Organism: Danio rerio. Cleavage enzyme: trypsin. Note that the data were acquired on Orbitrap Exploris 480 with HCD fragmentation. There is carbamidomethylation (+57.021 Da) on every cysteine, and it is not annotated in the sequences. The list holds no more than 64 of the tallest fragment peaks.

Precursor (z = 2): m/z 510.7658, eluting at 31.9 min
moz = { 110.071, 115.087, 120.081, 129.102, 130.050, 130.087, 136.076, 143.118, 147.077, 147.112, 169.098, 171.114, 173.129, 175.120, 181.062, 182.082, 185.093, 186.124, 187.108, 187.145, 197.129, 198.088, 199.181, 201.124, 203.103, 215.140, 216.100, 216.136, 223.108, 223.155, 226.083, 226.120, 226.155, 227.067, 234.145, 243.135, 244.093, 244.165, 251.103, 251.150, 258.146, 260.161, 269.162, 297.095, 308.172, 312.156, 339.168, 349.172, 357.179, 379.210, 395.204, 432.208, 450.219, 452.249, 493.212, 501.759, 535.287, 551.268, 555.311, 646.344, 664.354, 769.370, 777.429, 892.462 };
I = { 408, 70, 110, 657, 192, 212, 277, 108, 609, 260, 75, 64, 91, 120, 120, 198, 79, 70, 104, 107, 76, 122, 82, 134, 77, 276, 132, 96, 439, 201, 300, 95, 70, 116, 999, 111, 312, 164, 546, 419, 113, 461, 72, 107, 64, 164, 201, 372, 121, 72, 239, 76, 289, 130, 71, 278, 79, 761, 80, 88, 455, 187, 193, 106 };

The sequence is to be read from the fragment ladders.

The precursor's neutral mass is 1019.517 Da, given m/z 510.7658 and charge 2+.

y series, C-terminal residue first, counted from water plus a proton (19.018):
y1 147.112: +128.094 = K
y2 234.145: +87.033 = S
y3 349.172: +115.027 = perhaps D
y4 450.219: +101.047 = T
y5 551.268: +101.049 = T
y6 664.354: +113.086 = L/I
y7 777.429: +113.075 = L/I
y8 892.462: +115.033 = D
Spacing between the final y ion and MH+: 128.06 = Q

Stepping through the b ions from the N-terminus, beginning from a proton (1.007):
b2 244.093: +243.086 = a mass that would fit D + Q, or E + N, or G + W
b3 357.179: +113.086 = L/I

What the steps support is QDLLTT<gap 115.027>SK; they leave the rest open. Mass does not tell L from I, so L stands for either.

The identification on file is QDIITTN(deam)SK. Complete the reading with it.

Gap 115.027 -> N(deam) (115.027)
Calculated mass 1019.514 Da; observed 1019.517 Da.

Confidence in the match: 99%
Fragment matches: {"129.102": "y_1-H2O", "130.087": "y_1-NH3", "147.112": "y_1", "185.093": "TT-H2O internal", "187.145": "IT-CO internal", "197.129": "IT-H2O internal", "203.103": "TT internal", "215.140": "IT internal", "216.100": "a_2", "216.136": "y_2-H2O", "226.083": "b_2-H2O", "227.067": "b_2-NH3", "234.145": "y_2", "244.093": "b_2", "339.168": "b_3-H2O", "349.172": "y_3", "357.179": "b_3", "432.208": "y_4-H2O", "450.219": "y_4", "452.249": "b_4-H2O", "501.759": "prec-H2O++", "551.268": "y_5", "646.344": "y_6-H2O", "664.354": "y_6", "769.370": "b_7-H2O", "777.429": "y_7", "892.462": "y_8"}